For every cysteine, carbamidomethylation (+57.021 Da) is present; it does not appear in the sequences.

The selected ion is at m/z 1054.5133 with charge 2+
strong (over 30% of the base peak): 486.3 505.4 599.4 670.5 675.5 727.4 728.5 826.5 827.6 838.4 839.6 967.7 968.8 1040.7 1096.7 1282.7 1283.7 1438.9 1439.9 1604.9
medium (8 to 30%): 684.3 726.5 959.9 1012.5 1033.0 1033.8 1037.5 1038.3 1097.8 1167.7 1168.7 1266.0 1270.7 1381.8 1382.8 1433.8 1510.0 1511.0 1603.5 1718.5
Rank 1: [Carbamyl]-ELAEIAGVDAEEYGLNMLK [90%]
Modifications: carbamylation on the N-terminus; Monoisotopic mass: 2107.0143 Da; Precursor error: -1.1 ppm; Share of listed intensity explained: 67%; Cleavages seen: 11 of 18; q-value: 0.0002; Source protein: Manganese-dependent inorganic pyrophosphatase (ppaC, P37487); Order not shown by the fragments: E1-E4, G14-L15, N16-K19
Marked peaks: 486.3 b4, 505.4 y4, 599.4 b5, 670.5 b6, 675.5 y6, 727.4 b7, 826.5 b8, 827.6 b8 isotope, 838.4 y7, 967.7 y8, 1012.5 b10, 1096.7 y9, 1097.8 y9 isotope, 1167.7 y10, 1270.7 b12, 1282.7 y11, 1283.7 y11 isotope, 1381.8 y12, 1433.8 b13, 1438.9 y13, 1439.9 y13 isotope

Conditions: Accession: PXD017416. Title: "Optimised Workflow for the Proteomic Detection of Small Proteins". Origin (species): Bacillus subtilis subsp. subtilis str. 168. Sample conditions: strain: 168 trp+; material: cells; extract: Lys-C digest; method: LTQ Orbitrap Elite, CID. Spectra were acquired by CID fragmentation. Expect fragment mass errors of up to 0.5 m/z.